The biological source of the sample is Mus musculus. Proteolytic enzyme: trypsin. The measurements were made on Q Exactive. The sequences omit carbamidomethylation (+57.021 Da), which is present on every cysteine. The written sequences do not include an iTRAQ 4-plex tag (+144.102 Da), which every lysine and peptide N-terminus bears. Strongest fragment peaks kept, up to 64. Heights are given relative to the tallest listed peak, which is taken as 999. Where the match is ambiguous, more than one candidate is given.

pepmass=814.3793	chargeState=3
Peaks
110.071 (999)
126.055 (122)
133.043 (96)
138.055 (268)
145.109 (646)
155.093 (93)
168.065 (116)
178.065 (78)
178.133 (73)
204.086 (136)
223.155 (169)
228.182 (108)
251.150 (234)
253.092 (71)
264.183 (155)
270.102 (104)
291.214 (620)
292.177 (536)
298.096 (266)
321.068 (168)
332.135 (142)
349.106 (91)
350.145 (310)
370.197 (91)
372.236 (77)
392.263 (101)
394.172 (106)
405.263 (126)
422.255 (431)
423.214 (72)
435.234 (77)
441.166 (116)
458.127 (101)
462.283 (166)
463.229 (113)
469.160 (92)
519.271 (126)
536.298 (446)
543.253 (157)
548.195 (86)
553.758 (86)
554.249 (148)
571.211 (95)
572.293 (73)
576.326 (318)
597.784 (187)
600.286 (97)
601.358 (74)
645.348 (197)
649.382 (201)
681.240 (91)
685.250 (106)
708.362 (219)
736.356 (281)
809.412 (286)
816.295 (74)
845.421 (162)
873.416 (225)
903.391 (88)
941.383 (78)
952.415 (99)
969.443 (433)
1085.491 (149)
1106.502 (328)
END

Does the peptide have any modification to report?
None.

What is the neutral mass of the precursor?
It is 2440.116 Da, since (m/z − 1.00728) × 3 gives that value.

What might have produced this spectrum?
FIGNCHPDHLHCCINMK - secure

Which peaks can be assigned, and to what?
110.071 [imm. H]; 133.043 [imm. C(cam)]; 145.109 [tag ion]; 223.155 [internal HL-CO]; 251.150 [internal HL]; 253.092 [internal DH]; 264.183 [a1]; 270.102 [internal CH-CO]; 291.214 [y1]; 292.177 [b1]; 298.096 [internal CH]; 321.068 [internal CC]; 350.145 [internal HPD]; 405.263 [b2]; 422.255 [y2]; 458.127 [internal HCC]; 462.283 [b3]; 463.229 [internal PDHL]; 469.160 [internal GNCH]; 519.271 [y3-NH3]; 536.298 [y3]; 543.253 [b8++]; 548.195 [internal CCIN]; 553.758 [y7++]; 571.211 [internal LHCC]; 576.326 [b4]; 600.286 [internal PDHLH]; 649.382 [y4]; 708.362 [a5]; 736.356 [b5]; 809.412 [y5]; 845.421 [a6]; 873.416 [b6]; 952.415 [y6-NH3]; 969.443 [y6]; 1085.491 [b8]; 1106.502 [y7]

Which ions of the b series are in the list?
b1, b2, b3, b4, b5, b6 and b8.

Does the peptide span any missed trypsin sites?
None present.